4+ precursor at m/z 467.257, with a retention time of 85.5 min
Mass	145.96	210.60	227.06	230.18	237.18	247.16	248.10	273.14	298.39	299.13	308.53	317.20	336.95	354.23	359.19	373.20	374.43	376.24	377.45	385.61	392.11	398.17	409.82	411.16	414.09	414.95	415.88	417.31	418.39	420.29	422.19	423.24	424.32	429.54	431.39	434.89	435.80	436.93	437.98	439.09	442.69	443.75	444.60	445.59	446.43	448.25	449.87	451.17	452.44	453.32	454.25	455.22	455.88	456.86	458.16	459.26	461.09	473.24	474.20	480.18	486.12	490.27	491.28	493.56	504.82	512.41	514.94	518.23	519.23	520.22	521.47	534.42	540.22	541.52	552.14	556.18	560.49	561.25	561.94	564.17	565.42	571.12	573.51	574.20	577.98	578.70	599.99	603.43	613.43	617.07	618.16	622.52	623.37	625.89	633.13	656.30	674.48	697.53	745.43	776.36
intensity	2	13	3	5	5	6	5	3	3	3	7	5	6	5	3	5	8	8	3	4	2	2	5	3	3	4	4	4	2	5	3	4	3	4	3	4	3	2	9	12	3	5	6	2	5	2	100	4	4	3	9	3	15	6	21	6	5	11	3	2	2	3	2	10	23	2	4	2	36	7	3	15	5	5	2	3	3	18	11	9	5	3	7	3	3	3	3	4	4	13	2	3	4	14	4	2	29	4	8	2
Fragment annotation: 376.24 (y1 +K(tmt)), 473.24 (y2 +P), 454.25 (y5++ +HHC(cam)), 504.82 (y6++ +T), 561.25 (y7++ +I), 625.89 (y8++ +E), 674.48 (y9++ +P), 449.87 (y9+++), 420.29 (b1 +(tmt)-W(kyn)), 210.60 (b1++), 519.23 (b2 +V), 745.43 (b4 +PE), 474.20 (y2 iso1), 520.22 (b2 iso1)
Call: (tmt)-W(kyn)VPEITHHC(cam)PK(tmt)
Probability: 90%
Monoisotopic mass: 1865.0024 Da
Intensity explained: 41%
Cleavages seen: 8 of 10
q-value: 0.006
Organism: Mus musculus
Precursor neutral mass: 1864.999 Da
Order not fixed by the main ion series: H7-C9

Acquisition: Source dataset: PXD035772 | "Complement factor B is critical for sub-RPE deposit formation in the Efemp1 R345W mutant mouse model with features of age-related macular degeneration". The sample under study is from Mus musculus. Proteolytic enzyme: trypsin. The measurements used Orbitrap Fusion Lumos as the mass spectrometer and CID for fragmentation. Expect fragment mass errors of up to 0.5 m/z.